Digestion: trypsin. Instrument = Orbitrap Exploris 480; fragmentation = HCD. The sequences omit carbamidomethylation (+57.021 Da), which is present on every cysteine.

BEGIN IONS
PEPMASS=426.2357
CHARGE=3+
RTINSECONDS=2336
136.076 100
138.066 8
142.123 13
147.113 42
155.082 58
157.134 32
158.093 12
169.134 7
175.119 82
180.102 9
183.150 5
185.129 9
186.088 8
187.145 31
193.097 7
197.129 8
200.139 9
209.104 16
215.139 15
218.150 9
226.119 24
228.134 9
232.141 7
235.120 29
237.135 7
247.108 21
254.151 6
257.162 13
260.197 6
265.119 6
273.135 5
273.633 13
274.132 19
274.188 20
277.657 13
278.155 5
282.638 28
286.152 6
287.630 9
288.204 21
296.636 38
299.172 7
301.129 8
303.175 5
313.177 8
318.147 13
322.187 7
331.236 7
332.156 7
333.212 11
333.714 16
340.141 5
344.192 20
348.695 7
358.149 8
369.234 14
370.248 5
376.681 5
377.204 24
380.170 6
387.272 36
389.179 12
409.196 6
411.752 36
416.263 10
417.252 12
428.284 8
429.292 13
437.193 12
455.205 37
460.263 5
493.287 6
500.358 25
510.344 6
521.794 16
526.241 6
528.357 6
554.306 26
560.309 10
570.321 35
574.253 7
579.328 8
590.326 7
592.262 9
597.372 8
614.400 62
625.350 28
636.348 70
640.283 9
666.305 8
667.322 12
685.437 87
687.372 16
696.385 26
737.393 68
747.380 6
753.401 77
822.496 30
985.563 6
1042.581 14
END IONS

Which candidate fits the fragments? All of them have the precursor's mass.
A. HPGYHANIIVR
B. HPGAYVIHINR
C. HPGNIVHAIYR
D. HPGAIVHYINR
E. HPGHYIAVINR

Final answer: A, HPGYHANIIVR.

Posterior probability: 99%
Labelled peaks:
m/z 175.119: y1+
m/z 274.188: y2+
m/z 387.272: y3+
m/z 500.358: y4+
m/z 614.400: y5+
m/z 685.437: y6+
m/z 822.496: y7+
m/z 411.752: y7++
m/z 985.563: y8+
m/z 493.287: y8++
m/z 1042.581: y9+
m/z 521.794: y9++
m/z 570.321: y10++
m/z 235.120: b2+
m/z 455.205: b4+
m/z 592.262: b5+
m/z 296.636: b5++
m/z 332.156: b6++
m/z 389.179: b7++
m/z 158.093: y1-NH3+
m/z 257.162: y2-NH3+
m/z 370.248: y3-NH3+
m/z 597.372: y5-NH3+
m/z 274.132: b3-H2O+
m/z 437.193: b4-H2O+
m/z 574.253: b5-H2O+
m/z 287.630: b5-H2O++
m/z 380.170: b7-H2O++
m/z 155.082: internal-PG
m/z 186.088: internal-AN
m/z 200.139: internal-NI-CO
m/z 209.104: internal-HA
m/z 228.134: internal-NI
m/z 273.135: internal-YH-CO
m/z 299.172: internal-ANI
m/z 301.129: internal-YH
m/z 318.147: internal-PGY
m/z 358.149: internal-GYH
m/z 526.241: internal-PGYHA
m/z 640.283: internal-PGYHAN
m/z 136.076: imm. Y